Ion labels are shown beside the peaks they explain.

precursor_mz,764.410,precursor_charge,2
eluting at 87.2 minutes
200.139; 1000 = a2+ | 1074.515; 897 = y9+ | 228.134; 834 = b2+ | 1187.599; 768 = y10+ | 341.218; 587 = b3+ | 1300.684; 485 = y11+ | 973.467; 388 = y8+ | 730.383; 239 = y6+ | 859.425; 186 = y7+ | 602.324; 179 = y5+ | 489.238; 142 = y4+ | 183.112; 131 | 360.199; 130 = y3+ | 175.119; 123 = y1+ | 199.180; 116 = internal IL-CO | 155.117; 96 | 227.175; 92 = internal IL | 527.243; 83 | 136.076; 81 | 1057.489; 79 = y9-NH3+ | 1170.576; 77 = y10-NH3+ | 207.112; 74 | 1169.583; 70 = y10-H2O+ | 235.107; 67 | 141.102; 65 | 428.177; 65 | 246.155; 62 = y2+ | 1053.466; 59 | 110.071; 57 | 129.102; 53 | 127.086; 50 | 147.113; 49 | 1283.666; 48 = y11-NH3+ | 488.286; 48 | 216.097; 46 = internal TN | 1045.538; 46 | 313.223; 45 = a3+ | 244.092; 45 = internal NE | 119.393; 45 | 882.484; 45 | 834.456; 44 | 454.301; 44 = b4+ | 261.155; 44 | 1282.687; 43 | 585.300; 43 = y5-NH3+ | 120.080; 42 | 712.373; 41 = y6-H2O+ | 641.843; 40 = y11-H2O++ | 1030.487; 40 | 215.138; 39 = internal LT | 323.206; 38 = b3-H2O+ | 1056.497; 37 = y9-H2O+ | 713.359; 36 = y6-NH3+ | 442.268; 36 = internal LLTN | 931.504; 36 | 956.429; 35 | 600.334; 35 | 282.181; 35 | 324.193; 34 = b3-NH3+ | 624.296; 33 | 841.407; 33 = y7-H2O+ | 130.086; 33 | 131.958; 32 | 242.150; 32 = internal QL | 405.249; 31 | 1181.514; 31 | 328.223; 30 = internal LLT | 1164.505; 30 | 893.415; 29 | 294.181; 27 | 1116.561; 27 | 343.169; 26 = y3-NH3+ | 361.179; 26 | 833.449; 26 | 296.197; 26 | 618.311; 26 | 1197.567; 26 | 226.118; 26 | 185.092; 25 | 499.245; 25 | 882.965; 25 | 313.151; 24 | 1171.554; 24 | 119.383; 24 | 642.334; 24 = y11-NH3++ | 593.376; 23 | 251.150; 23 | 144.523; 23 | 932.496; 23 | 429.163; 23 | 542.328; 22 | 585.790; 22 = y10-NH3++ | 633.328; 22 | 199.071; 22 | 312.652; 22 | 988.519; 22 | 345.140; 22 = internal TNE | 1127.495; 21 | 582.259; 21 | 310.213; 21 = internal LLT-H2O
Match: NILLTNEQLENAR, confident
Modifications: none
Elemental formula: C64H110N20O23
Share of listed intensity explained: 76%
Protein: Sideroflexin-1 (Sfxn1, Q99JR1)
Position in protein: 36-48
Protein's organism: Mus musculus
Order taken from the database: N1-I2

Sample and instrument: Biological source: Mus musculus. Conditions of this sample: genotype: wild type. Digested with trypsin. MS2 spectra: HCD, acquired on Q Exactive Plus.